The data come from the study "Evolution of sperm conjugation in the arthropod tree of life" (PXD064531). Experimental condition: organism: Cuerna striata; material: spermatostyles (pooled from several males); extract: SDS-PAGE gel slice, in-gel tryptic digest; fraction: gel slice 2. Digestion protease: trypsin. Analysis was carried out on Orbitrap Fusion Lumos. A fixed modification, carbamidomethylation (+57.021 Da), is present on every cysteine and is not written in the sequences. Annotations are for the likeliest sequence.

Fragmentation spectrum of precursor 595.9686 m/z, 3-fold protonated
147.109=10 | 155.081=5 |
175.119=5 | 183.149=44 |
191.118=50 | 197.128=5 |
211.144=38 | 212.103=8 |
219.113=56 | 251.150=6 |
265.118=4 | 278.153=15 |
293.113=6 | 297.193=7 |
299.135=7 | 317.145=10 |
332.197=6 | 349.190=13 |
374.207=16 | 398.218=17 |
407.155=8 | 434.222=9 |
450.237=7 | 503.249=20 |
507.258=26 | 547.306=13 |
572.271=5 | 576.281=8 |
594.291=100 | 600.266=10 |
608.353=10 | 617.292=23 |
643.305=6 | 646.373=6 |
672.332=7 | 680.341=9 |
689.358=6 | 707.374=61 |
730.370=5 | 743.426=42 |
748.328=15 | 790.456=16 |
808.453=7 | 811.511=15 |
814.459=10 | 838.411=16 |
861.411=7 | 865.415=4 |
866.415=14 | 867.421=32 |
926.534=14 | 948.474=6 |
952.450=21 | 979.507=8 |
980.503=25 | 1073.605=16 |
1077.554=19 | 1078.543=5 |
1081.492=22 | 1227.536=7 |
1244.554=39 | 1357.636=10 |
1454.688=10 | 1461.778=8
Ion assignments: 278.153 y2 | 349.190 y3 | 450.237 y4 | 507.258 y5 | 594.291 y6 | 707.374 y7 | 838.411 y8 | 952.450 y9 | 1081.492 y10 | 1244.554 y11 | 1357.636 y12 | 1454.688 y13 | 219.113 b2 | 332.197 b3 | 948.474 b8 | 576.281 y6-H2O | 689.358 y7-H2O | 1227.536 y11-NH3 | 191.118 a2 | 183.149 internal-IP-CO | 211.144 internal-IP | 265.118 internal-YE-CO | 293.113 internal-YE | 317.145 internal-SGTA | 374.207 internal-PLY | 407.155 internal-YEN | 503.249 internal-PLYE | 617.292 internal-PLYEN | 748.328 internal-PLYENM
Interpretation: AFIPLYENMLSGTAMK (near certain, 99%)
Calculated mass: 1784.8841 Da
Bonds covered: 13 of 15
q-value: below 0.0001
Precursor neutral mass: 1784.884 Da